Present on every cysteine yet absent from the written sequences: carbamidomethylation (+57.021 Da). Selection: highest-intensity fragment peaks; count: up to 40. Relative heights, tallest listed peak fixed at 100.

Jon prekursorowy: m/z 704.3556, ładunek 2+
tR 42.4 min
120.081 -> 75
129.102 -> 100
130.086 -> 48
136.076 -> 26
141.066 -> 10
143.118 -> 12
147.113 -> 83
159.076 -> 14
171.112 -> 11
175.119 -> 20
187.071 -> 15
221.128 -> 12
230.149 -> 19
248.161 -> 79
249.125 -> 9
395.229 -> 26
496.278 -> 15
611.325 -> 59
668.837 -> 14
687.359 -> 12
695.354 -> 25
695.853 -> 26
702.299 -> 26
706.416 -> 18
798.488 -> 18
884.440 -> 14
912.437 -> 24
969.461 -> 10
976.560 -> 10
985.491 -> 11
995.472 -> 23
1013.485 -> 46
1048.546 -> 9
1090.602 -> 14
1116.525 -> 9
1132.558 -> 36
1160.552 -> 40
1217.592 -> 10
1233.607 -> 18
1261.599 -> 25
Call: ADMNNRPLTFTK [99%]
Modified residues: none; Molecular formula: C60H98N18O19S; Precursor error: -0.7 ppm; Intensity explained: 86%; Cleavages seen: 9 of 11; Measured neutral mass: 1406.697 Da; Order taken from the database: N5-R6, P7-L8
Peak identities: [(147.113, "y1"), (248.161, "y2"), (395.229, "y3"), (496.278, "y4"), (706.416, "y6"), (976.560, "y8"), (1090.602, "y9"), (611.325, "y10^2"), (668.837, "y11^2"), (187.071, "b2"), (702.299, "b6"), (912.437, "b8"), (1013.485, "b9"), (1160.552, "b10"), (1261.599, "b11"), (129.102, "y1-H2O"), (130.086, "y1-NH3"), (230.149, "y2-H2O"), (995.472, "b9-H2O"), (159.076, "a2"), (884.440, "a8"), (985.491, "a9"), (1132.558, "a10"), (1233.607, "a11"), (695.354, "p-H2O^2"), (221.128, "internal TF-CO"), (249.125, "internal TF"), (120.081, "imm(F)"), (695.853, "p-H2O^2 M+1")]

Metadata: Sampled organism(s): Dicentrarchus labrax. Conditions of this sample: material: blood serum. Peptides were generated by digestion with trypsin. The peptides were measured on Orbitrap Exploris 480.